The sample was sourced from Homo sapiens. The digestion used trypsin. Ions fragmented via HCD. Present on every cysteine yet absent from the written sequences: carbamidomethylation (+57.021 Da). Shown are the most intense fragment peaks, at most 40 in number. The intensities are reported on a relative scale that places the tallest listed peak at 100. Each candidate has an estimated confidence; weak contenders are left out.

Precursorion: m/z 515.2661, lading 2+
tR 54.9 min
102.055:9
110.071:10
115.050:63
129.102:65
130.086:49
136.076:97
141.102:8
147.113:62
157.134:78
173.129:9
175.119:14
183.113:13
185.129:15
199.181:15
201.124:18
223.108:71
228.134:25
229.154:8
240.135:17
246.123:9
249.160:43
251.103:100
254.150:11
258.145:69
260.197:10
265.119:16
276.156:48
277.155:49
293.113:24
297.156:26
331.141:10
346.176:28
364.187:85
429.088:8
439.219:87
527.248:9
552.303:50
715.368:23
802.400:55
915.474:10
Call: (carb)-ALSYLYEK (prob. 99%)
Modified residues: carbamylation on the N-terminus | Chemical formula: C48H72N10O15 | Calculated monoisotopic mass: 1028.5179 Da | Precursor error: -0.2 ppm | Bonds covered: 7 of 7 | From protein: Kynurenine--oxoglutarate transaminase 3 (KYAT3, Q6YP21) | Residues: 109-116
Fragment assignments: 251.103 int. SY; 136.076 imm(Y); 439.219 y3+; 364.187 int. LSY; 223.108 int. SY-CO; 258.145 y2-H2O+; 129.102 y1-H2O+; 115.050 b1+; 147.113 y1+; 802.400 y6+; 552.303 y4+; 277.155 int. YL; 130.086 y1-NH3+; 276.156 y2+; 249.160 int. YL-CO; 346.176 int. LSY-H2O; 297.156 b3-H2O+; 228.134 b2+; 293.113 int. YE; 715.368 y5+; 201.124 int. LS; 265.119 int. YE-CO; 183.113 int. LS-H2O; 915.474 y7+; 102.055 imm(E); 527.248 int. SYLY; 173.129 int. LS-CO